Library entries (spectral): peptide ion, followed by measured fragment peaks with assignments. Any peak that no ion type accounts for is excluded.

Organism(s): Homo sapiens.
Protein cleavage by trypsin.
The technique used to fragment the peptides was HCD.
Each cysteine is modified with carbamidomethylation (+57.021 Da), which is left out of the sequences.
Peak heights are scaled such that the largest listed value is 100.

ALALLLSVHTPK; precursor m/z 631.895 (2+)
* mass=147.112, height=27 y1
* mass=157.133, height=57 a2
* mass=185.128, height=76 b2
* mass=244.165, height=20 y2
* mass=256.165, height=91 b3
* mass=298.212, height=24 int LAL
* mass=369.248, height=48 b4
* mass=425.213, height=24 int SVHT
* mass=464.258, height=21 y4-H2O
* mass=539.833, height=22 y10++
* mass=668.371, height=60 y6
* mass=781.459, height=100 y7
* mass=1007.622, height=27 y9
* mass=1078.668, height=27 y10
How sure: 99%